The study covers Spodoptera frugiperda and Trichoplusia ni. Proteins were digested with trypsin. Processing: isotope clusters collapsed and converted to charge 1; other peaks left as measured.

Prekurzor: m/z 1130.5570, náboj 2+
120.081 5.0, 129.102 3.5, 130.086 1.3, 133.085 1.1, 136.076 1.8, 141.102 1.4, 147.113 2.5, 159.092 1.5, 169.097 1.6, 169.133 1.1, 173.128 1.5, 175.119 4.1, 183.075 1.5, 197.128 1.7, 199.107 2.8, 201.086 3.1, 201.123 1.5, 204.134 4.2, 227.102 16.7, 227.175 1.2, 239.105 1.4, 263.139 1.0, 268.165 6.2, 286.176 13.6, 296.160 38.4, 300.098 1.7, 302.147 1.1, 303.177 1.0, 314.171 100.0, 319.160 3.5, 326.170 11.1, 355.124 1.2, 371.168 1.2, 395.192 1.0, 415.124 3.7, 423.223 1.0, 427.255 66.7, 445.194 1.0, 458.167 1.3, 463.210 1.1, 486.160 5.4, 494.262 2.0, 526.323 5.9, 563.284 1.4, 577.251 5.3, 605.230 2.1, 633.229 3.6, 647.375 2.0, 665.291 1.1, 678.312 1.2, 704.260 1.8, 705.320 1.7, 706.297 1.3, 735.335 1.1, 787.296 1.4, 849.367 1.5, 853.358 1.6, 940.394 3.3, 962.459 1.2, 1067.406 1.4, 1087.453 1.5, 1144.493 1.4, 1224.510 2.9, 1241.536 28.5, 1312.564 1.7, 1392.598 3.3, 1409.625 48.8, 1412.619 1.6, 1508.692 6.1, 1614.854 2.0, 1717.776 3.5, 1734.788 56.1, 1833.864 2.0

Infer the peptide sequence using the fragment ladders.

The neutral mass calculated from the precursor m/z 1130.5570 and charge 2+ is 2259.099 Da.

From a start of water plus a proton (19.018), the y ions read from the C-terminal end:
y1 175.119: +156.101 = R
y2 303.177: +128.058 = Q
y3 463.210: +160.033 = C(+57.02)
y4 577.251: +114.041 = N
y5 706.297: +129.046 = E
y6 853.358: +147.061 = F
y7 940.394: +87.036 = S
y8 1087.453: +147.059 = F
y9 1144.493: +57.040 = G
y10 1241.536: +97.043 = P
y11 1312.564: +71.028 = A
y12 1409.625: +97.061 = P
y13 1508.692: +99.067 = V
y15 1734.788: +226.096 = a gap consistent with E + P
y16 1833.864: +99.076 = V
Mass difference, last y ion to MH+: 426.24 = a stretch that the mass alone does not identify

b series, read from the N-terminus, beginning at a proton (1.007):
b2 201.086: +200.079 = a gap consistent with A + E
b3 314.171: +113.085 = L/I
b4 427.255: +113.084 = L/I
b5 526.323: +99.068 = V

Reading, N- to C-terminus: [200.079 Da]LLV[226.096 Da]VPAPGFSFENC[+57.0215]QR (unresolved stretches are given as masses). Mass does not tell L from I, so L stands for either.

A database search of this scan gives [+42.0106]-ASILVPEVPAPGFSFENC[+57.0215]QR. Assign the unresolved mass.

- [+42.0106]-AS: calculated 200.080, observed 200.079
- PE: calculated 226.095, observed 226.096
Calculated mass 2259.099 Da; observed 2259.099 Da.

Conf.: very strong, 99%
Ions assigned:
m/z 314.17: b3
m/z 427.26: b4
m/z 1734.79: y15
m/z 1409.63: y12
m/z 296.16: b3-H2O
m/z 1241.54: y10
m/z 227.10: internal-PE
m/z 286.18: a3
m/z 326.17: internal-VPE
m/z 268.17: internal-VPA
m/z 1508.69: y13
m/z 526.32: b5
m/z 577.25: y4
m/z 120.08: F immonium
m/z 175.12: y1
m/z 1717.78: y15-NH3
m/z 940.39: y7
m/z 1392.60: y12-NH3
m/z 201.09: b2
m/z 1224.51: y10-NH3
m/z 199.11: internal-PE-CO
m/z 1833.86: y16
m/z 494.26: internal-PEVPA
m/z 197.13: internal-VP
m/z 705.32: y12^2
m/z 1312.56: y11
m/z 169.10: internal-PA
m/z 853.36: y6
m/z 201.12: internal-SI
m/z 1087.45: y8
m/z 183.08: b2-H2O
m/z 173.13: internal-SI-CO
m/z 141.10: internal-PA-CO
m/z 1144.49: y9
m/z 706.30: y5
m/z 227.18: internal-IL
m/z 463.21: y3
m/z 169.13: internal-VP-CO
m/z 665.29: internal-PGFSFE
m/z 303.18: y2
m/z 445.19: y3-H2O
m/z 423.22: internal-PEVP